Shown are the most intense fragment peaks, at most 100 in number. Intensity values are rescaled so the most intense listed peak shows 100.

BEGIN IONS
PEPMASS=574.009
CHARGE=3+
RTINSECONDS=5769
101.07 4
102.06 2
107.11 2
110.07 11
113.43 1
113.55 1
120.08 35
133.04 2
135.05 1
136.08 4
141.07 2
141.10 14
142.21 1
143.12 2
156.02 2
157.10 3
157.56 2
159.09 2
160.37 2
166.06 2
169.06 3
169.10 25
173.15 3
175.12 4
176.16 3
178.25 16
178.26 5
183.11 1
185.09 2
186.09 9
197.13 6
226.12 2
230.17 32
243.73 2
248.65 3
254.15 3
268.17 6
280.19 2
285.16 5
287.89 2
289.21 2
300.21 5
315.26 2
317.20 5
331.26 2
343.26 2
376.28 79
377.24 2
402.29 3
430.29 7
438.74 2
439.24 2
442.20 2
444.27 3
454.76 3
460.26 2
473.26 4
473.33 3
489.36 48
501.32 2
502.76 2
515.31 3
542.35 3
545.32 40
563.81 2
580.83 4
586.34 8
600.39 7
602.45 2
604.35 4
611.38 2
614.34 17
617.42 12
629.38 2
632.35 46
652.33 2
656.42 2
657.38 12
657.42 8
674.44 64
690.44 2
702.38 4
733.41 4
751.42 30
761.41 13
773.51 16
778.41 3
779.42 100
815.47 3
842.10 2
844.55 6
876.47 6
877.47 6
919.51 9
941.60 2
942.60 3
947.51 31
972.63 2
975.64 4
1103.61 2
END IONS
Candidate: [TMT6plex]-SIDSFPAVGQIK[TMT6plex] - 0.99
Monoisotopic mass: 1718.9973 Da
Explained peaks: y1 +K[TMT6plex] at 376.28, y2 +I at 489.36, y3 +Q at 617.42, y4 +G at 674.44, y5 +V at 773.51, y6 +A at 844.55, y7 +P at 941.60, b1 +[TMT6plex]-S at 317.20, b2 +I at 430.29, b3 +D at 545.32, b4 +S at 632.35, b5 +F at 779.42, b6 +P at 876.47, b7 +A at 947.51, b9 +VG at 1103.61, y3-NH3 at 600.39, y4-NH3 at 657.42, b4-H2O at 614.34, b5-H2O at 761.41, a1 at 289.21, a2 at 402.29, a4 at 604.35, a5 at 751.42, a7 at 919.51, int. PA-CO at 141.10, int. VG at 157.10, int. PA at 169.10, int. GQ at 186.09, int. PAV at 268.17, int. VGQ at 285.16, imm. Q at 101.07, imm. F at 120.08, cleaved tag at 230.17, b6 13C at 877.47

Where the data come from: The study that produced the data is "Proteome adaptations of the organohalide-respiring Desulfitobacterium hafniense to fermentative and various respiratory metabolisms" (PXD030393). Organism: Desulfitobacterium hafniense DCB-2. enzyme=trypsin. The instrument was Orbitrap Fusion Lumos, and the fragmentation method was HCD.